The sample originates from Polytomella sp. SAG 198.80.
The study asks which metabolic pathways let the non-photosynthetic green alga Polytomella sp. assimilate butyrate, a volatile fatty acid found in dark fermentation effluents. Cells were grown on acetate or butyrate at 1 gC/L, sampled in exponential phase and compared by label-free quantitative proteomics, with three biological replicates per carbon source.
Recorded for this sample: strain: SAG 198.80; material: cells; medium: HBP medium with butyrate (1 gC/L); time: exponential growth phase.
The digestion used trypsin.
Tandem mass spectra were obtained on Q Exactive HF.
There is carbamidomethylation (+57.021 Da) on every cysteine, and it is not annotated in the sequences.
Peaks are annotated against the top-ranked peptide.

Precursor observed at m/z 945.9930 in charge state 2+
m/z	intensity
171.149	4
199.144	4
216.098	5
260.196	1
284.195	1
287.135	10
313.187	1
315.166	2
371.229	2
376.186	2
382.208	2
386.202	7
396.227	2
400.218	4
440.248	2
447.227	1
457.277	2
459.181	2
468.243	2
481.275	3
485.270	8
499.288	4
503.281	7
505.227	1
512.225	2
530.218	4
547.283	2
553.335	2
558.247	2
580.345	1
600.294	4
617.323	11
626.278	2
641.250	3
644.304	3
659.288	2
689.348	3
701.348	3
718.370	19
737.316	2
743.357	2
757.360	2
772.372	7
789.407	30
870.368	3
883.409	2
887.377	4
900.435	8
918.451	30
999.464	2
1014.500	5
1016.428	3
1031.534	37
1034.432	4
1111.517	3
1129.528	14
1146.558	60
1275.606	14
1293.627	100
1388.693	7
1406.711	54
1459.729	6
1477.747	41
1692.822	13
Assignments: 260.196: y2 +LK, 503.281: y4 +NE, 617.323: y5 +N, 718.370: y6 +T, 789.407: y7 +A, 918.451: y8 +E, 1031.534: y9 +L, 1146.558: y10 +D, 1293.627: y11 +F, 1406.711: y12 +L, 1477.747: y13 +A, 199.144: b2 +VV, 485.270: b5 +SQA, 1388.693: b13, 371.229: y3-18, 600.294: y5-17, 701.348: y6-17, 900.435: y8-18, 1014.500: y9-17, 1129.528: y10-17, 1275.606: y11-18, 1459.729: y13-18, 396.227: b4-18, 468.243: b5-17, 580.345: b6-18, 171.149: a2, 457.277: a5, 216.098: int SQ, 287.135: int SQA, 313.187: int QAL, 315.166: int VSQ, 376.186: int LFD, 386.202: int VSQA, 400.218: int SQAL, 459.181: int TNNE, 505.227: int FDLE
Candidate: VVSQALFDLEATNNELK (99%)
PTMs: none
Error: -1.1 ppm
Explained intensity: 86%
Protein match: 40S ribosomal protein S7 (PPAR00522_LOCUS22298, A0A7S0YU64)
Position in protein: 21-37